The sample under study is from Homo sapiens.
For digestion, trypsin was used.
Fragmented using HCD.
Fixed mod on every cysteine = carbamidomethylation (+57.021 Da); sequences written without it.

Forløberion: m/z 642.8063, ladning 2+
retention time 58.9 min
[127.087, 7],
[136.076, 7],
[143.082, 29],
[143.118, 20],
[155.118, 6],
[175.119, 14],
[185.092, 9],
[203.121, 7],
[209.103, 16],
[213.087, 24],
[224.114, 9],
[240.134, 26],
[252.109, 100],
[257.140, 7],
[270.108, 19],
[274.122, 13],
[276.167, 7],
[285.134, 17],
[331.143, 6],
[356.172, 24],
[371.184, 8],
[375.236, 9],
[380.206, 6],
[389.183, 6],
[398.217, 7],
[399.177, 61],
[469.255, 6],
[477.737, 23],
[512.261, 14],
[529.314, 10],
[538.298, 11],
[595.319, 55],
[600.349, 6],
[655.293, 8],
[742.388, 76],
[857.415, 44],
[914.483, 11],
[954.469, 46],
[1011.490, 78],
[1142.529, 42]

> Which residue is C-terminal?
R = arginine.

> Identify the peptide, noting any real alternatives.
(+43.01)-VMGPDFGYVTR, probability 99%

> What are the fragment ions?
y1 at 175.119, y2 at 276.167, y3 at 375.236, y4 at 538.298, y5 at 595.319, y6 at 742.388, y7 at 857.415, y8 at 954.469, y8^2+ at 477.737, y9 at 1011.490, y10 at 1142.529, b1 at 143.082, b2 at 274.122, b3 at 331.143, int. PD-28 at 185.092, int. PD at 213.087, int. GPD at 270.108, imm(Y) at 136.076